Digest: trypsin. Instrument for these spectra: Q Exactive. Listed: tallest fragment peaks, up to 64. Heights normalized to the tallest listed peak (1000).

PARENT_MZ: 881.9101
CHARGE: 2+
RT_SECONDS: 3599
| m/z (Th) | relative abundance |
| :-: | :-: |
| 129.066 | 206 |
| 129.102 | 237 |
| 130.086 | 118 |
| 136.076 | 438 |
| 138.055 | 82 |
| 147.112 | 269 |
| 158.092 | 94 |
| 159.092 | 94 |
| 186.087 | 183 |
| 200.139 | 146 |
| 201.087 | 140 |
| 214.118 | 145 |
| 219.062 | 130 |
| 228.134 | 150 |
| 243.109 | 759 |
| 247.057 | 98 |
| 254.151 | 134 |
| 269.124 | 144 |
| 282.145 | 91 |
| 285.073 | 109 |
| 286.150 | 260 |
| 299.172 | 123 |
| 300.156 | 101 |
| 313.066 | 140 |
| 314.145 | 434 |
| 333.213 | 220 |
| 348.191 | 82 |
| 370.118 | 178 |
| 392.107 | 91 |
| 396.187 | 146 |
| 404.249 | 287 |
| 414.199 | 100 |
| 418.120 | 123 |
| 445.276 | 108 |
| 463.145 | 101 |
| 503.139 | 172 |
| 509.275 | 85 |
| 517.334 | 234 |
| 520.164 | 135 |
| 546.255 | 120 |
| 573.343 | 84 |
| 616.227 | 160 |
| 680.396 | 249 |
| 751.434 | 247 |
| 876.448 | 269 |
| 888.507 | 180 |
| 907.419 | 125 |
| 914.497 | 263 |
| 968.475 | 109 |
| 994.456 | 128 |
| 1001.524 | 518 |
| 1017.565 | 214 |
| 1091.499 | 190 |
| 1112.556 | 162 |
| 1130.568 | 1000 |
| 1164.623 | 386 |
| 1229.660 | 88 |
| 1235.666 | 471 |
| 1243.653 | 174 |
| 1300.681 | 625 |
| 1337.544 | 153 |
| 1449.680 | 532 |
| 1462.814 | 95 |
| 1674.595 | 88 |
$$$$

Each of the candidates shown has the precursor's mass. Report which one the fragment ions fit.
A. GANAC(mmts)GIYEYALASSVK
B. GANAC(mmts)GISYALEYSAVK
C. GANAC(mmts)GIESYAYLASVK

Answer: C (GANAC(mmts)GIESYAYLASVK). In terms of matched b and y ions, the counts are 11 for A, 11 for B and 17 for C.

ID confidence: 99%
Ion assignments:
147.112	y1
333.213	y3
404.249	y4
517.334	y5
680.396	y6
751.434	y7
914.497	y8
1001.524	y9
1130.568	y10
1243.653	y11
1300.681	y12
1449.680	y13
129.066	b2
243.109	b3
314.145	b4
463.145	b5
520.164	b6
129.102	y1-H2O
130.086	y1-NH3
1112.556	y10-H2O
503.139	b6-NH3
616.227	b7-NH3
286.150	a4
158.092	internal-AN-CO
186.087	internal-AN
282.145	internal-GIE-H2O
300.156	internal-GIE
348.191	internal-AYL
392.107	internal-NAC(mmts)G
136.076	immonium Y